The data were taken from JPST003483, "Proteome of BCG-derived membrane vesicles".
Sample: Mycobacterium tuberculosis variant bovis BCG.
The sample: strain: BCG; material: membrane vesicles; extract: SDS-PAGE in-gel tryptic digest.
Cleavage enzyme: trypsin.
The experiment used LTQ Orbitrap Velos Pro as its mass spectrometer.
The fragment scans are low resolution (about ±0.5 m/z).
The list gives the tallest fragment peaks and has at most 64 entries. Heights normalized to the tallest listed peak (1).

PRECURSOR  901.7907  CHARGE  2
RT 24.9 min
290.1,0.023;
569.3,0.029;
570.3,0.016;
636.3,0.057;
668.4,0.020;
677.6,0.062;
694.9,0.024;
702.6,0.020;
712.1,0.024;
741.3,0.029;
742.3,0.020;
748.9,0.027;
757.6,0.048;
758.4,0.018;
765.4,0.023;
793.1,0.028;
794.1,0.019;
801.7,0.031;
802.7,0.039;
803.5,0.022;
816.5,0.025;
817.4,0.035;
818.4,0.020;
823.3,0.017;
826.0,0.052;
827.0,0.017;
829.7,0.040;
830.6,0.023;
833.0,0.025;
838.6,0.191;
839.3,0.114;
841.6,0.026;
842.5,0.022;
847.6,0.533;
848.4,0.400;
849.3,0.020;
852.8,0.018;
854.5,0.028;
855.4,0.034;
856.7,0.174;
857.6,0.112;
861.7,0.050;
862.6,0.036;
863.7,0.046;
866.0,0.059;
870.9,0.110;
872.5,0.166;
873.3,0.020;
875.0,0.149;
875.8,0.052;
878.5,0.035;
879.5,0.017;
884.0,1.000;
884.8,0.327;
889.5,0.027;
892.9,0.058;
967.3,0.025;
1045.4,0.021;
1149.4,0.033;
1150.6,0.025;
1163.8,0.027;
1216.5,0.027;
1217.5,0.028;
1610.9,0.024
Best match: EC(cam)C(cam)HGDLLEC(cam)ADDR + an iron(III) ion in place of three protons (+52.911 Da) (site open) (0.40)
Observed mass: 1801.567 Da
Fragment ions:
b4-H2O	569.3
y5	636.3
b6-H2O	741.3
b7	872.5
b7 13C	873.3
p-H2O++	892.9
b8-H2O	967.3
b9-H2O	1149.4
b9-H2O 13C	1150.6
y10	1216.5